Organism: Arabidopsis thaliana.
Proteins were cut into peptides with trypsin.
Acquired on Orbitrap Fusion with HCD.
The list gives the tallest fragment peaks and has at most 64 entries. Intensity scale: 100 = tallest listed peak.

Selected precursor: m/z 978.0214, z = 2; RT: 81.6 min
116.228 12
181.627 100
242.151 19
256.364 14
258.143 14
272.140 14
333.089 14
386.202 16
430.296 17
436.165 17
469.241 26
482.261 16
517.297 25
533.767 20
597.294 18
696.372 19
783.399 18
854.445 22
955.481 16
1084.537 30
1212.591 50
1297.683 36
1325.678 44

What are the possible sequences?
RDVPEVSATEQIILQEK
How sure: 0.99

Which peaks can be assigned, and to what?
242.151 is internal QI | 258.143 is y2-H2O | 272.140 is b2 | 386.202 is y3-H2O | 469.241 is b9-H2O++ | 517.297 is y4 | 533.767 is b10-H2O++ | 597.294 is b5 | 696.372 is b6 | 783.399 is b7 | 854.445 is b8 | 955.481 is b9 | 1084.537 is b10 | 1212.591 is b11 | 1297.683 is a12 | 1325.678 is b12